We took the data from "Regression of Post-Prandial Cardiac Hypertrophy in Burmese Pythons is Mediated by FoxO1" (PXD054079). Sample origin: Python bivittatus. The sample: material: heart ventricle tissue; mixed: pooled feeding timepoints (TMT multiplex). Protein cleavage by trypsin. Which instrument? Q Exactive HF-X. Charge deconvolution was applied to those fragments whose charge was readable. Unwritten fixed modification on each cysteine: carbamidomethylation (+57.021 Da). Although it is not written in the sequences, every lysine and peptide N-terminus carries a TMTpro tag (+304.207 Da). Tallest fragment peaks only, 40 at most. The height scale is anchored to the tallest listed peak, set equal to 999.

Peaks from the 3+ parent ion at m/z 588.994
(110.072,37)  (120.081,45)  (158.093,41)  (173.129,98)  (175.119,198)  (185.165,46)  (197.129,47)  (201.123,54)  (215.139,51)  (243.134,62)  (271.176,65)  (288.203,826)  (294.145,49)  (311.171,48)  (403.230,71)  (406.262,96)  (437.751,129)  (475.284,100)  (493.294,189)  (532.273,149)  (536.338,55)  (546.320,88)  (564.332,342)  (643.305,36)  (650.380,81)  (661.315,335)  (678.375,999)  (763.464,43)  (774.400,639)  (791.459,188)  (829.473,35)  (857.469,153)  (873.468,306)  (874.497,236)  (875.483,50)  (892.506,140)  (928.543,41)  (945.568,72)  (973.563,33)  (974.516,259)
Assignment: TSANLTVLEEDLR (99%)
Molecular formula: C69[13C]7H130N18[15N]2O27
Calculated mass: 1763.9590 Da
Share of listed intensity explained: 90%
Bonds covered: 12 of 12
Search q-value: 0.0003
Source protein: Titin (TTN, A0A9F5I8Y1)
Taxon: Python bivittatus
Fragment assignments:
158.093	y(1)-NH3
173.129	int TV-CO
175.119	y(1)
197.129	int LT-H2O
201.123	int TV
215.139	int LT
243.134	int LE
271.176	y(2)-NH3
288.203	y(2)
403.230	y(3)
406.262	b(1)
475.284	b(2)-H2O
493.294	b(2)
532.273	y(4)
536.338	a(3)
546.320	b(3)-H2O
564.332	b(3)
643.305	y(5)-H2O
650.380	a(4)
661.315	y(5)
678.375	b(4)
763.464	a(5)
774.400	y(6)
791.459	b(5)
873.468	y(7)
874.497	b(6)-H2O
875.483	b(6)-NH3
892.506	b(6)
973.563	b(7)-H2O
974.516	y(8)